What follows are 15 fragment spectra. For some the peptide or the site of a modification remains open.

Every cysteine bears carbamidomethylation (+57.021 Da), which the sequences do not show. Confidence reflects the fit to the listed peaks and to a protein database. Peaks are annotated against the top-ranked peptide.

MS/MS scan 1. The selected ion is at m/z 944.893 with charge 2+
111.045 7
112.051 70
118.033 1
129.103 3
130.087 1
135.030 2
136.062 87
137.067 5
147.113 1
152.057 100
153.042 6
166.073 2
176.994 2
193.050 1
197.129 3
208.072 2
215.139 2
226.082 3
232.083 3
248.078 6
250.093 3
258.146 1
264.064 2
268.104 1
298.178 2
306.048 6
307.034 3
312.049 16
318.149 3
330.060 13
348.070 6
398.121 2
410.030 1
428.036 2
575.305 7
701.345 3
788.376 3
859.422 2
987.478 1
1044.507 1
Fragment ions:
m/z 129.103: y1-H2O
m/z 130.087: y1-NH3
m/z 147.113: y1
m/z 197.129: b2-H2O
m/z 215.139: b2
m/z 258.146: y2-H2O
m/z 298.178: b3-H2O
m/z 575.305: y5
m/z 701.345: y7-H3PO4
m/z 788.376: y8-H3PO4
m/z 859.422: y9-H3PO4
m/z 987.478: y11-H3PO4
m/z 1044.507: y12-H3PO4
Best candidate: LTTSDDNGGAASGS[+79.9663]PTTEK
ID confidence: favoured
Other candidates: LTTSDDNGGAAS[+79.9663]GSPTTEK (outside chance)
Same sequence; the site is what is uncertain.

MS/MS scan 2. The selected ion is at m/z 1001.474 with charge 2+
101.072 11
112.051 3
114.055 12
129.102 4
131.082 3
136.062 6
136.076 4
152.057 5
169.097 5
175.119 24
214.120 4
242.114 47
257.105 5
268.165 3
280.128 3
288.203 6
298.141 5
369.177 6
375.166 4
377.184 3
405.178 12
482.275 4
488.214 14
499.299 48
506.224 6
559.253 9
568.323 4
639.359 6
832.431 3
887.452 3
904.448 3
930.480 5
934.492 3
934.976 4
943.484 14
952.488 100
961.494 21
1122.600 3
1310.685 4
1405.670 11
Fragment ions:
m/z 101.072: imm. Q
m/z 114.055: b1
m/z 136.076: imm. Y
m/z 175.119: y1
m/z 214.120: a2
m/z 242.114: b2
m/z 288.203: y2
m/z 377.184: a3
m/z 405.178: b3
m/z 482.275: y4-NH3
m/z 488.214: b4-H2O
m/z 499.299: y4
m/z 506.224: b4
m/z 559.253: b5-H2O
m/z 568.323: y5-H3PO4
m/z 639.359: y6-H3PO4
m/z 952.488: precursor-H3PO4^2+
m/z 1405.670: b14-H3PO4
Best candidate: [+42.0106]-AQYTASTGSSLRAS[+79.9663]PNLR
ID confidence: secure
Formula: C80H133N26O32P
Explained intensity: 74%

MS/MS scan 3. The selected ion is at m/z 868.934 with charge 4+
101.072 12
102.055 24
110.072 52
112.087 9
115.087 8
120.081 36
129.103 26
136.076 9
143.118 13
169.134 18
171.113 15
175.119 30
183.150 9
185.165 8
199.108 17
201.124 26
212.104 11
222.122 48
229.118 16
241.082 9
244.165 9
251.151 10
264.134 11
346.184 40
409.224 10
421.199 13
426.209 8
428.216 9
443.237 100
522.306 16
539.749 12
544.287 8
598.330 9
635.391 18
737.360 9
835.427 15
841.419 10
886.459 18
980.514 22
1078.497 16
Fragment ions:
m/z 101.072: imm. Q
m/z 102.055: imm. E
m/z 110.072: imm. H
m/z 112.087: imm. R-NH3
m/z 129.103: y1-H2O
m/z 201.124: b2
m/z 244.165: y2
m/z 409.224: b4
m/z 428.216: internal PTTQ
m/z 522.306: b5
m/z 539.749: y9^2+
m/z 635.391: b6
m/z 886.459: b17^2+
m/z 980.514: y9-H3PO4
m/z 1078.497: y9
Best candidate: SIAHLLPTQQHASTSQAPTTQPVPEPTRSS[+79.9663]PK
ID confidence: uncertain
Other candidates: SIAHLLPTQQHASTSQAPTTQPVPEPTRS[+79.9663]SPK (outside chance); SIAHLLPTQQHASTSQAPTTQPVPEPT[+79.9663]RSSPK (outside chance)
Same sequence; the site is what is uncertain.

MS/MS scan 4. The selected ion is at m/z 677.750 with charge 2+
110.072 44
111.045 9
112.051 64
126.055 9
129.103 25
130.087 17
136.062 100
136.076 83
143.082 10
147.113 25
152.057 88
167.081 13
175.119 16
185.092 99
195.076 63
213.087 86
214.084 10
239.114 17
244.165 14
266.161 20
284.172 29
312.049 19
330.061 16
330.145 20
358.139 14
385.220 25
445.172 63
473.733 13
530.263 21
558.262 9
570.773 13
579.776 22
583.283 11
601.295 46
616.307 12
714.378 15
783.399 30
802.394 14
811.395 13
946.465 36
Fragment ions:
m/z 110.072: imm. H
m/z 129.103: y1-H2O
m/z 130.087: y1-NH3
m/z 136.076: imm. Y
m/z 147.113: y1
m/z 213.087: b2-H3PO4
m/z 266.161: y2-H2O
m/z 284.172: y2
m/z 385.220: y3
m/z 473.733: y8-H3PO4^2+
m/z 583.283: y5-H2O
m/z 601.295: y5
m/z 714.378: y6
m/z 783.399: y7-H3PO4
m/z 946.465: y8-H3PO4
Best candidate: [+42.0106]-S[+79.9663]TYS[+79.9663]LSETHK
ID confidence: uncertain
Other candidates: [+42.0106]-ST[+79.9663]YS[+79.9663]LSETHK (uncertain)
Same sequence; the site is what is uncertain.

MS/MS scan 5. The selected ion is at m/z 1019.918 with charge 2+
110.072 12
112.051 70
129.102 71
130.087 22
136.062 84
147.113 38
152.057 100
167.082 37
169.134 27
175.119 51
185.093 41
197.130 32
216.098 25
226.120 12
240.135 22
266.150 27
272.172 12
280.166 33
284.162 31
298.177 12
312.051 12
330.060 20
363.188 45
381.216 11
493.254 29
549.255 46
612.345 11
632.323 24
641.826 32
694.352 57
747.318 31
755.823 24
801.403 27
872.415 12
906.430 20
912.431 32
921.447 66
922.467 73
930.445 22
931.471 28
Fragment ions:
m/z 129.102: y1-H2O
m/z 130.087: y1-NH3
m/z 147.113: y1
m/z 169.134: a2
m/z 197.130: b2
m/z 266.150: b3-H2O
m/z 280.166: internal PSL-H2O
m/z 284.162: b3
m/z 298.177: internal PSL
m/z 363.188: y3
m/z 549.255: y5
m/z 612.345: b6
m/z 747.318: y7-H3PO4
Best candidate: VPSLTNSS[+79.9663]QSIT[+79.9663]DGESEK
ID confidence: outside chance
Other candidates: VPSLTNS[+79.9663]SQSIT[+79.9663]DGESEK (outside chance); VPSLTNSSQS[+79.9663]IT[+79.9663]DGESEK (outside chance); VPSLT[+79.9663]NSSQSIT[+79.9663]DGESEK (outside chance)
Same sequence; the site is what is uncertain.

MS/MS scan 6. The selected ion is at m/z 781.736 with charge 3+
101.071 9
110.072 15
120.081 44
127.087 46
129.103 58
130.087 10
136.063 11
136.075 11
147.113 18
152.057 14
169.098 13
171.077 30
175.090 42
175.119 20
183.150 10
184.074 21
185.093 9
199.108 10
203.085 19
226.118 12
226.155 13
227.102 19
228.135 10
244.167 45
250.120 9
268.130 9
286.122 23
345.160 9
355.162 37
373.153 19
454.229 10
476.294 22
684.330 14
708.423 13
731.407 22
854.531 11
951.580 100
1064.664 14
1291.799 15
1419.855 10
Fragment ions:
m/z 101.071: imm. Q
m/z 120.081: imm. F
m/z 129.103: y1-H2O
m/z 130.087: y1-NH3
m/z 147.113: y1
m/z 175.090: a2
m/z 199.108: internal PE-CO
m/z 203.085: b2
m/z 226.155: y2-H2O
m/z 227.102: internal PE
m/z 228.135: internal QV
m/z 244.167: y2
m/z 286.122: b3-H2O
m/z 355.162: internal PEQ
m/z 373.153: b4-H3PO4
m/z 454.229: internal PEQV
m/z 476.294: y8^2+
m/z 708.423: internal PPRPLF
m/z 854.531: y7
m/z 951.580: y8
m/z 1064.664: y9
m/z 1291.799: y12
m/z 1419.855: y13
Best candidate: AMTS[+79.9663]PEQVQGGLLPPRPLFPK
ID confidence: favoured
Other candidates: AMT[+79.9663]SPEQVQGGLLPPRPLFPK (outside chance)
Same sequence; the site is what is uncertain.

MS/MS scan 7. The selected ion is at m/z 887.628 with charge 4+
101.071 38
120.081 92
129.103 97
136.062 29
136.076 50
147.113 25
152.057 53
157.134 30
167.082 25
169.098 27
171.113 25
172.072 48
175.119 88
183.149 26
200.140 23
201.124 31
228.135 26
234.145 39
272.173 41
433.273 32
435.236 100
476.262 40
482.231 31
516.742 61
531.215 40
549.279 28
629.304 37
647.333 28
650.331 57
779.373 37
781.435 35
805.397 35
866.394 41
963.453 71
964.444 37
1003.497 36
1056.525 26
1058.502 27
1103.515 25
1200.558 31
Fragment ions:
m/z 101.071: imm. Q
m/z 120.081: imm. F
m/z 136.076: imm. Y
m/z 169.098: internal PA
m/z 171.113: internal LG
m/z 172.072: b2
m/z 175.119: y1
m/z 200.140: internal LN-CO
m/z 228.135: internal LN
m/z 435.236: y3
m/z 482.231: y8^2+
m/z 516.742: y9-H3PO4^2+
m/z 549.279: y4
m/z 629.304: y12-H3PO4^2+
m/z 650.331: y5
m/z 779.373: y6
m/z 866.394: y7
m/z 963.453: y8
m/z 1103.515: y10-H3PO4
m/z 1200.558: y11-H3PO4
Best candidate: GNSGDFGMSALNLGNNQSEQGNGPAS[+79.9663]PSETNPYR
ID confidence: probable
Formula: C141H216N45O59PS
Explained intensity: 56%

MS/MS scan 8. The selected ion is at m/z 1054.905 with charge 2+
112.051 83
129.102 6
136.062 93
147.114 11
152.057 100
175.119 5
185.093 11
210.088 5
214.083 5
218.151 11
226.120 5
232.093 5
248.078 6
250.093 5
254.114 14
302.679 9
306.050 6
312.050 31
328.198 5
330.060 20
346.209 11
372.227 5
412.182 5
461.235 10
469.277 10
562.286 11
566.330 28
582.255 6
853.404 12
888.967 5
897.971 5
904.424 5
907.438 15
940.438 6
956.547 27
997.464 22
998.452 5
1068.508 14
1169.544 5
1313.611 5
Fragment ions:
m/z 129.102: y1-H2O
m/z 147.114: y1
m/z 218.151: y2
m/z 328.198: y3-H2O
m/z 346.209: y3
m/z 461.235: y4
m/z 562.286: y5
m/z 853.404: y8
m/z 940.438: y9
m/z 997.464: y10
m/z 1068.508: y11
m/z 1169.544: y12
m/z 1313.611: y14
Best candidate: S[+79.9663]TTTGST[+79.9663]SGTAGSGSFTDQAK
ID confidence: outside chance
Other candidates: S[+79.9663]TTTGS[+79.9663]TSGTAGSGSFTDQAK (outside chance); S[+79.9663]TTT[+79.9663]GSTSGTAGSGSFTDQAK (outside chance); ST[+79.9663]TTGST[+79.9663]SGTAGSGSFTDQAK (outside chance)
Same sequence; the site is what is uncertain.

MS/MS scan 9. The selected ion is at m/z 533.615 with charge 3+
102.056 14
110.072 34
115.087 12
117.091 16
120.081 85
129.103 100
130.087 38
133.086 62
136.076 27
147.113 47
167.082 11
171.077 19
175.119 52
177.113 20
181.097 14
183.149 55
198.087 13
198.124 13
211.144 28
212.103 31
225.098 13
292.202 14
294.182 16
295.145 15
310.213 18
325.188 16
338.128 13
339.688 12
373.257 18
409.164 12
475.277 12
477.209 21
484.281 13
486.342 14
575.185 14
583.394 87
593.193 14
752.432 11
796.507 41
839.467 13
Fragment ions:
m/z 102.056: a1
m/z 175.119: y1
m/z 292.202: y5^2+
m/z 310.213: internal VPI
m/z 325.188: internal NPI
m/z 373.257: y3
m/z 486.342: y4
m/z 575.185: b5-H2O
m/z 583.394: y5
m/z 593.193: b5
m/z 796.507: y7
Best candidate: EAT[+79.9663]PNPINVPIVVR
ID confidence: probable
Formula: C68H116N19O23P
Explained intensity: 28%
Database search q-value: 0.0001

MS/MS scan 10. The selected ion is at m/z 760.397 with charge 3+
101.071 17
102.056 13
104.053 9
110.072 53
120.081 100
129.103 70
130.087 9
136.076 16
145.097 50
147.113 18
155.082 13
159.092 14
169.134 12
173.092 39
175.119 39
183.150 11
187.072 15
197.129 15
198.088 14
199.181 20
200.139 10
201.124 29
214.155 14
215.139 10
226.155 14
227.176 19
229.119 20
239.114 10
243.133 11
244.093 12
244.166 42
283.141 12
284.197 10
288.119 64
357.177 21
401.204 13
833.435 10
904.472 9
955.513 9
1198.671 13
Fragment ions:
m/z 102.056: imm. E
m/z 104.053: imm. M
m/z 129.103: y1-H2O
m/z 130.087: y1-NH3
m/z 136.076: imm. Y
m/z 145.097: a2
m/z 147.113: y1
m/z 155.082: b2-H2O
m/z 173.092: b2
m/z 226.155: y2-H2O
m/z 244.166: y2
m/z 284.197: y5-NH3^2+
m/z 288.119: b3
m/z 357.177: internal LEN
m/z 401.204: b4
m/z 1198.671: y11-H3PO4
Best candidate: TADLLLENLPMYGS[+79.9663]PLKVPK
ID confidence: probable
Formula: C101H168N23O32PS
Explained intensity: 46%

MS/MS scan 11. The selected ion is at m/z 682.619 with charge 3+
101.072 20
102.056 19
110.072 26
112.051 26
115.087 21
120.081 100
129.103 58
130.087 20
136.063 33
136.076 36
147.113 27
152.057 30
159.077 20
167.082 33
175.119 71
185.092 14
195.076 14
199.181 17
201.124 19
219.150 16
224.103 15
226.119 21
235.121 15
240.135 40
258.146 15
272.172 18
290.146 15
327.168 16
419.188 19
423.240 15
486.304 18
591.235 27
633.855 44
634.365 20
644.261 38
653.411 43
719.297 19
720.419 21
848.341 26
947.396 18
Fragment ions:
m/z 101.072: imm. Q
m/z 102.056: imm. E
m/z 120.081: imm. F
m/z 175.119: y1
m/z 290.146: y2
m/z 419.188: y3
m/z 591.235: y5
m/z 644.261: b6-H3PO4
m/z 719.297: y6
m/z 848.341: y7
m/z 947.396: y8
Best candidate: TDRSDS[+79.9663]PLFVEQGDEDR
ID confidence: favoured
Other candidates: TDRS[+79.9663]DSPLFVEQGDEDR (outside chance); T[+79.9663]DRSDSPLFVEQGDEDR (outside chance)
Same sequence; the site is what is uncertain.

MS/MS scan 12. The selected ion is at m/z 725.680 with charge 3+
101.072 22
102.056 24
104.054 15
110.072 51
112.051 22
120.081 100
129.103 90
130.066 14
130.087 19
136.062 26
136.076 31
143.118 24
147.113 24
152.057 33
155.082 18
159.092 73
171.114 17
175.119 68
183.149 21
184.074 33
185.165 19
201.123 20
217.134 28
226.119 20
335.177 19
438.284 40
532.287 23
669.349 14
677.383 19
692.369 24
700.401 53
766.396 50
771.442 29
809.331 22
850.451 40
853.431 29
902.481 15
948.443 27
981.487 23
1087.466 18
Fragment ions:
m/z 102.056: imm. E
m/z 104.054: imm. M
m/z 136.076: imm. Y
m/z 159.092: imm. W
m/z 175.119: y1
m/z 700.401: y6
m/z 771.442: y7
m/z 809.331: b7-H2O
m/z 902.481: y8
m/z 1087.466: b9
Best candidate: RTTMVGT[+79.9663]PYWMAPEVVTR
ID confidence: outside chance
Other candidates: RTTMVGTPY[+79.9663]WMAPEVVTR (outside chance); RTT[+79.9663]MVGTPYWMAPEVVTR (outside chance); RT[+79.9663]TMVGTPYWMAPEVVTR (outside chance)
Same sequence; the site is what is uncertain.

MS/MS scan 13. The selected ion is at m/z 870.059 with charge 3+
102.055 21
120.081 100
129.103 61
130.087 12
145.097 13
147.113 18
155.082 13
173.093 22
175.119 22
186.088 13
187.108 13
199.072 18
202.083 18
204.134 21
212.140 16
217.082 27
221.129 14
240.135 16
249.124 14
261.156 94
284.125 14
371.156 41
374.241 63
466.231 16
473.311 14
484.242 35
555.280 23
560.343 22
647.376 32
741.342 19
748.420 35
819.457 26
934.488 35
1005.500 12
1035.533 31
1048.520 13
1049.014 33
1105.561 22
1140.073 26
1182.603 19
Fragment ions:
m/z 102.055: imm. E
m/z 120.081: imm. F
m/z 129.103: y1-H2O
m/z 130.087: y1-NH3
m/z 145.097: a2
m/z 147.113: y1
m/z 155.082: b2-H2O
m/z 173.093: b2
m/z 186.088: internal AN
m/z 187.108: y2-NH3
m/z 199.072: internal ES-H2O
m/z 202.083: internal NS
m/z 204.134: y2
m/z 217.082: internal ES
m/z 221.129: internal FT-CO
m/z 249.124: internal FT
m/z 261.156: y3
m/z 284.125: b3-H2O
m/z 371.156: b4-H3PO4
m/z 374.241: y4
m/z 473.311: y5
m/z 484.242: b5-H3PO4
m/z 555.280: b6-H3PO4
m/z 560.343: y6
m/z 647.376: y7
m/z 741.342: b8-H3PO4
m/z 748.420: y8
m/z 819.457: y9
m/z 934.488: y10
m/z 1035.533: y11
m/z 1182.603: y12
Best candidate: ATES[+79.9663]IAGESVANSEFTDATSSVIGGK
ID confidence: uncertain
Other candidates: AT[+79.9663]ESIAGESVANSEFTDATSSVIGGK (outside chance); ATESIAGES[+79.9663]VANSEFTDATSSVIGGK (outside chance); ATESIAGESVANS[+79.9663]EFTDATSSVIGGK (outside chance)
Same sequence; the site is what is uncertain.

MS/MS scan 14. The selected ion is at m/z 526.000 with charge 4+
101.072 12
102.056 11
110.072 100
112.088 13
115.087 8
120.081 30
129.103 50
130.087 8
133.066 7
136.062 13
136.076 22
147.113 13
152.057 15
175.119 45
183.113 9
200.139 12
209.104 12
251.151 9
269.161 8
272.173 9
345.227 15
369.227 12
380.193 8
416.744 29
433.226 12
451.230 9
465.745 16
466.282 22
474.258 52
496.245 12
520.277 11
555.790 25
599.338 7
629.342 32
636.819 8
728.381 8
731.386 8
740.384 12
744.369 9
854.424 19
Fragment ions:
m/z 101.072: imm. Q
m/z 110.072: imm. H
m/z 112.088: imm. R-NH3
m/z 175.119: y1
m/z 183.113: b2-NH3
m/z 200.139: b2
m/z 269.161: b3-H2O
m/z 345.227: y3
m/z 496.245: y9^2+
m/z 636.819: y12-NH3^2+
m/z 740.384: y7
m/z 854.424: y8
Best candidate: KASMNS[+79.9663]IQVAHNSNGHGLR
ID confidence: uncertain
Other candidates: KAS[+79.9663]MNSIQVAHNSNGHGLR (uncertain)
Same sequence; the site is what is uncertain.

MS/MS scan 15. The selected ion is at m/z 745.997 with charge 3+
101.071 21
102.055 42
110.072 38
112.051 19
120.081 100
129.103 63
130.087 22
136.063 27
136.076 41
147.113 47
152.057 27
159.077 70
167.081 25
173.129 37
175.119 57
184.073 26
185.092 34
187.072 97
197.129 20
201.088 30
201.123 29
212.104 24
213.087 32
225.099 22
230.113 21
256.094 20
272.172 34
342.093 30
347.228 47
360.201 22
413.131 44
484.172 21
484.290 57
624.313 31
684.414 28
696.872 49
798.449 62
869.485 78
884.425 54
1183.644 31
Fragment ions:
m/z 102.055: imm. E
m/z 110.072: imm. H
m/z 129.103: y1-H2O
m/z 130.087: y1-NH3
m/z 147.113: y1
m/z 159.077: a2
m/z 167.081: internal SP-H2O
m/z 173.129: internal SL-CO
m/z 185.092: internal SP
m/z 187.072: b2
m/z 201.088: internal AE
m/z 201.123: internal SL
m/z 225.099: internal HS
m/z 256.094: b3-H2O
m/z 347.228: y3
m/z 484.290: y4
m/z 798.449: y7
m/z 869.485: y8
m/z 884.425: y18-H3PO4^2+
m/z 1183.644: y12
Best candidate: DASPS[+79.9663]EDAAEGGSLANSIHSLK
ID confidence: uncertain
Other candidates: DAS[+79.9663]PSEDAAEGGSLANSIHSLK (uncertain)
Same sequence; the site is what is uncertain.

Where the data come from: Sample from Neurospora crassa. Protease used: trypsin. The spectra were recorded on Q Exactive.